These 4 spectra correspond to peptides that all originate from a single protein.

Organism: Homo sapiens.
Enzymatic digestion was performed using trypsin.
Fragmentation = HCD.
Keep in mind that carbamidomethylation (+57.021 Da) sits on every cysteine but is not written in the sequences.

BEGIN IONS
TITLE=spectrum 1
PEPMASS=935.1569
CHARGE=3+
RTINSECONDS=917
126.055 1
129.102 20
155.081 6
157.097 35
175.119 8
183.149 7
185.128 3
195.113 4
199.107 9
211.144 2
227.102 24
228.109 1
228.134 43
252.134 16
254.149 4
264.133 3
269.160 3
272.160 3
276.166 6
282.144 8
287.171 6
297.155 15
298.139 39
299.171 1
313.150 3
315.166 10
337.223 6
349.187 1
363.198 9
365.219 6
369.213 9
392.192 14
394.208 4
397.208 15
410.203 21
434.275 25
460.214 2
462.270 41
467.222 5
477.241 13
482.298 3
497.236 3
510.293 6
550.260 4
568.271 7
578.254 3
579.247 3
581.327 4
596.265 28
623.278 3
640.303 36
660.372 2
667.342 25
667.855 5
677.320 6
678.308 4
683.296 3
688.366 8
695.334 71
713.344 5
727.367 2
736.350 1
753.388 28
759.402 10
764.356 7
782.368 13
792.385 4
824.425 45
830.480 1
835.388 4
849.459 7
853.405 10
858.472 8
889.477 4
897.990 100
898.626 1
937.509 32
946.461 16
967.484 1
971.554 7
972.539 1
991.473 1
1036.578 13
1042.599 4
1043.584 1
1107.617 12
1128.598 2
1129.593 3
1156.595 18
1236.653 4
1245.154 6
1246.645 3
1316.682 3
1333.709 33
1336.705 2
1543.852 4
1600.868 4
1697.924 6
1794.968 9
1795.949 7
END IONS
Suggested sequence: [+43.0058]-LASPPSQGEVPPGPLPEAVLALYNSTR
Probability correct: 98%
Peak identities:
y17 2+	897.990
y7	824.425
b2	228.134
int(PPGPL)	462.270
int(PEA)	298.139
y5	640.303
b1	157.097
y12	1333.709
y8	937.509
int(PPSQGE)	596.265
y6	753.388
int(PE)	227.102
int(PPSQ)	410.203
a1	129.102
int(PPG)	252.134
int(PEAV)	397.208
b3-H2O	297.155
y4	477.241
y9	1036.578
y10	1107.617
b3	315.166
int(PE-CO)	199.107
y17	1794.968
y3	363.198
int(SPP)	282.144
y1	175.119
int(PL-CO)	183.149
b8-NH3	764.356
y16 2+	849.459
y2	276.166
y24 2+	1245.154
int(PG)	155.081
int(PEAVL)	510.293
a3	287.171
y16	1697.924
int(PGPL)	365.219
int(PPSQG)	467.222
y15	1600.868
y14	1543.852
b4-H2O	394.208
y17-NH3 2+	889.477
y11	1236.653
int(PEAVLA)	581.327
int(PP)	195.113
y5-NH3	623.278
y12-NH3	1316.682
int(LA)	185.128
int(SPP-H2O)	264.133
int(PSQ)	313.150
y4-NH3	460.214
int(PL)	211.144
int(PPGP)	349.187

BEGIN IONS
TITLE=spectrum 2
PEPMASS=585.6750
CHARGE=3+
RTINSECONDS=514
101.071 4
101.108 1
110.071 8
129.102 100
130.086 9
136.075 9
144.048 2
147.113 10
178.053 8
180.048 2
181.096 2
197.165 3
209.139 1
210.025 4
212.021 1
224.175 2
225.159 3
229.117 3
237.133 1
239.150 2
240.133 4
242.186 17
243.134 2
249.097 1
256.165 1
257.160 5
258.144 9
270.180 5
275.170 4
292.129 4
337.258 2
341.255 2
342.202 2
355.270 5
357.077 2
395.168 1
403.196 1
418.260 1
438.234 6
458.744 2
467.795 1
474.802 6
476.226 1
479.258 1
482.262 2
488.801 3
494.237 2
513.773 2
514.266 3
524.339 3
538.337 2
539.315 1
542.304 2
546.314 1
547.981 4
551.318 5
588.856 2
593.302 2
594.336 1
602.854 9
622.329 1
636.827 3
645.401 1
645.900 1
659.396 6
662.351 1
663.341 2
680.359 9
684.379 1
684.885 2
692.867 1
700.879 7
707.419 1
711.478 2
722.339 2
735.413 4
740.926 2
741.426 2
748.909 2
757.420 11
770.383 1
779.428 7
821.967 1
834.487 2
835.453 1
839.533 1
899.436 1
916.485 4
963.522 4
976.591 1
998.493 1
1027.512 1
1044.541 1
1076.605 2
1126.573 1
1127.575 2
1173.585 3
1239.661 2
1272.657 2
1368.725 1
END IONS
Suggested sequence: LKLKVEQHVELYQK
Probability correct: 99%
Peak identities:
y1-H2O	129.102
b2	242.186
y12 2+	757.420
y1	147.113
imm. Y	136.075
y5	680.359
b10 2+	602.854
y2-NH3	258.144
y1-NH3	130.086
imm. H	110.071
y6	779.428
y11 2+	700.879
y3	438.234
b11 2+	659.396
y2-H2O	257.160
b3	355.270
y4	551.318
y2	275.170
int(YQ)	292.129
imm. Q	101.071
y13 3+	547.981
y7	916.485
y10 2+	636.827
b8 2+	488.801
int(VE)	229.117
b2-NH3	225.159
y9	1173.585
y8-NH3 2+	514.266
b9 2+	538.337
y7 2+	458.744
b12 2+ M+1	741.426
int(LKV)	341.255
y8-H2O 2+	513.773
int(VEQH)	494.237
b3-H2O	337.258
y12-NH3 2+	748.909
y10	1272.657
b12 2+	740.926
b2-H2O	224.175
int(VEL)	342.202
int(EL)	243.134
b6	711.478
b10-NH3 2+	594.336
b8	976.591
b7	839.533
y8	1044.541
y5-H2O	662.351
y8-NH3	1027.512
int(HV)	237.133
imm. K	101.108
int(HV-CO)	209.139
int(EQH)	395.168
int(HVEL)	479.258

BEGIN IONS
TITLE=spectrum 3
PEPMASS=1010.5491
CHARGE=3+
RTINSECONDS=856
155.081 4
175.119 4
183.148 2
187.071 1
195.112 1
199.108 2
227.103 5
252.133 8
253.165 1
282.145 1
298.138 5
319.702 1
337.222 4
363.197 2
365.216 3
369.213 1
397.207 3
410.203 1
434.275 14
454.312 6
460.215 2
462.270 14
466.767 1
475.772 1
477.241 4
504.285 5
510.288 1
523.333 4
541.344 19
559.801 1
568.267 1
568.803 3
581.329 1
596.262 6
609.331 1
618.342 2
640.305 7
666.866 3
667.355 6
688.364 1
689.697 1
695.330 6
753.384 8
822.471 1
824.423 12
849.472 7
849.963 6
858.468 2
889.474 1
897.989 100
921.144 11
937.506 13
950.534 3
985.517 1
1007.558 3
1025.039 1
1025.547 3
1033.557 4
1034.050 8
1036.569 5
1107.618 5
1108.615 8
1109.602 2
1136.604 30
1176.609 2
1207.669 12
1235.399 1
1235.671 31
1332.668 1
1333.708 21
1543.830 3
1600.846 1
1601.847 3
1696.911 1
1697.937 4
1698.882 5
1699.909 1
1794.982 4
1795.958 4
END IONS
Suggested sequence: LRLASPPSQGEVPPGPLPEAVLALYNSTR
Probability correct: 99%
Peak identities:
y17 2+	897.989
b12	1235.671
b11	1136.604
y12	1333.708
b5	541.344
int(PPGPL)	462.270
y8	937.506
a12	1207.669
y7	824.423
int(PPG)	252.133
y6	753.384
y16 2+	849.472
y5	640.305
y12 2+	667.355
int(PPSQGE)	596.262
b4	454.312
b10 2+	504.285
int(PEA)	298.138
y9	1036.569
y10	1107.618
int(PE)	227.103
y17	1794.982
y4	477.241
y16	1697.937
int(PG)	155.081
b5-H2O	523.333
y1	175.119
y14	1543.830
b9	950.534
b13 2+	666.866
b11 2+	568.803
int(PEAV)	397.207
int(PGPL)	365.216
b10	1007.558
b12 2+	618.342
y3	363.197
int(PE-CO)	199.108
y4-NH3	460.215
b2-NH3	253.165
int(PPSQ)	410.203
int(PP)	195.112
b17	1696.911
b8	822.471
b6 2+	319.702
b12-H2O 2+	609.331
y15	1600.846
int(PEAVL)	510.288
int(PEAVLA)	581.329
int(LASP)	369.213
int(SPP)	282.145
b9-H2O 2+	466.767
b11-H2O 2+	559.801
y17-NH3 2+	889.474
b9 2+	475.772
int(GE)	187.071

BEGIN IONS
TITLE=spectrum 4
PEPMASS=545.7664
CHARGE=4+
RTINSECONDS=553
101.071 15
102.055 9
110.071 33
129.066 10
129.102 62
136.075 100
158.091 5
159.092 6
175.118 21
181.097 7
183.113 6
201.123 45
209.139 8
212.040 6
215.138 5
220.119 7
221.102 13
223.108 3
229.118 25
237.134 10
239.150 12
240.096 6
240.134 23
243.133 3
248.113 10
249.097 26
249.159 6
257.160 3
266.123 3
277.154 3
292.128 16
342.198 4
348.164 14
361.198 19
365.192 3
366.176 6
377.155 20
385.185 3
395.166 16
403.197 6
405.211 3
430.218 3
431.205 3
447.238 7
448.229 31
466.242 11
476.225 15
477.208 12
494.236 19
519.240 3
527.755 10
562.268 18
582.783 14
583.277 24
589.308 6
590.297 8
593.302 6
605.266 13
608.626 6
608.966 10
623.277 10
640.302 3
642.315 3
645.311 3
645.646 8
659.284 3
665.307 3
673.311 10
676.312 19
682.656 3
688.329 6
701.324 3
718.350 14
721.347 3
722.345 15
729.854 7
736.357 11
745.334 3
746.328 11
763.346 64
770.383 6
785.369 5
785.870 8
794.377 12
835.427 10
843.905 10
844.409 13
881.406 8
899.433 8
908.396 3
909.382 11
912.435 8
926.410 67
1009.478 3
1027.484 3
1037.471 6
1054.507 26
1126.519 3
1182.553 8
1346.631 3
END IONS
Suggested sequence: VEQHVELYQKYSNNSWR
Probability correct: 99%
Peak identities:
imm. Y	136.075
y7	926.410
y6	763.346
a2	201.123
imm. H	110.071
y3	448.229
y8	1054.507
b2	229.118
y9-NH3 2+	583.277
y1	175.118
int(EQH-H2O)	377.155
y2	361.198
y5	676.312
b4	494.236
y4	562.268
int(EQH)	395.166
int(YQ)	292.128
b6	722.345
imm. Q	101.071
b4-H2O	476.225
int(HVE-H2O)	348.164
y9-H2O 2+	582.783
y13 2+ M+1	844.409
y12 2+	794.377
b4-NH3	477.208
a4	466.242
y7-NH3	909.382
y6-NH3	746.328
y14 3+ M+1	608.966
int(HV)	237.134
b7	835.427
y10 2+	673.311
y8 2+	527.755
y13 2+	843.905
imm. E	102.055
int(HV-CO)	209.139
y12-NH3 2+	785.870
y14 2+	912.435
y9	1182.553
y11 2+	729.854
y8-NH3	1037.471
int(LY-CO)	249.159
b5	593.302
imm. W	159.092
int(HVE)	366.176
y14 3+	608.626
y12-H2O 2+	785.369
int(EL-CO)	215.138
y1-NH3	158.091
int(VEL)	342.198
int(QH)	266.123
int(EL)	243.133
int(QK)	257.160
y7-H2O	908.396
y6-H2O	745.334
y5-NH3	659.284
y8-NH3 2+	519.240
int(QHV)	365.192
int(LYQ)	405.211
int(LY)	277.154
y3-H2O	430.218
y3-NH3	431.205
y11-NH3 2+	721.347

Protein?
Transforming growth factor beta-1 proprotein (TGFB1, P01137).

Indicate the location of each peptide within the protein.
LRLASPPSQGEVPPGPLPEAVLALYNSTR (57-85), LASPPSQGEVPPGPLPEAVLALYNSTR (59-85), LKLKVEQHVELYQK (160-173), VEQHVELYQKYSNNSWR (164-180).

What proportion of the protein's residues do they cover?
Sequence coverage: 50/390 residues, 13%.